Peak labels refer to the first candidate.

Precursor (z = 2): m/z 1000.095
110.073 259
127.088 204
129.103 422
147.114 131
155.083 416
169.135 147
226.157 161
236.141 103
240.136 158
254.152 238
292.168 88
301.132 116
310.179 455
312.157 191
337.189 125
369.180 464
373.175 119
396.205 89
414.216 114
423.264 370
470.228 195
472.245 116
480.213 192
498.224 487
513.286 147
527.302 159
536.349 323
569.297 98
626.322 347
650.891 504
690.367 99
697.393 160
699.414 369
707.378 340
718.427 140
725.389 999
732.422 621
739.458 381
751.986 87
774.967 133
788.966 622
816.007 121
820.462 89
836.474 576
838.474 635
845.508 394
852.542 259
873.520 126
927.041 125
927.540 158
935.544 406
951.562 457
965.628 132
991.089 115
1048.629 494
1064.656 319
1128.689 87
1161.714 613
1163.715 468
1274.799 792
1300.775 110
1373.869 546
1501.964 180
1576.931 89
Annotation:
mz,ion
110.073,immonium H
127.088,a2
129.103,y1-H2O
147.114,y1
155.083,b2
226.157,a3
236.141,b3-H2O
254.152,b3
292.168,y2-H2O
301.132,int. HY
310.179,y2
312.157,int. PVD
369.180,b4
373.175,int. DEK
414.216,int. HYL
423.264,y3
470.228,a5
472.245,int. VDEK
480.213,b5-H2O
498.224,b5
513.286,int. LVHY
527.302,int. HYLL
536.349,y4
569.297,int. PVDEK
626.322,b6
650.891,b12^2
697.393,a7
699.414,y5
707.378,b7-H2O
725.389,b7
732.422,b13^2
788.966,b14^2
816.007,y13^2
820.462,b8-H2O
836.474,y6
838.474,b8
845.508,b15^2
873.520,y14^2
927.041,b16^2
927.540,b16^2 M+1
935.544,y7
951.562,b9
991.089,prec-H2O^2
1048.629,y8
1161.714,y9
1163.715,b11
1274.799,y10
1300.775,b12
1373.869,y11
1501.964,y12
1576.931,b14
Proposed sequence: GPVDEKVIILVHYLLYK
Match confidence: near certain
Modifications: none | Theoretical neutral mass: 1998.1554 Da | From protein: Melanoma-associated antigen B10 (MAGEB10, Q96LZ2) | Species: Homo sapiens | Precursor neutral mass: 1998.175 Da

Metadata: The analysed material came from Homo sapiens. Digestion: trypsin. Fragment ions were generated by HCD.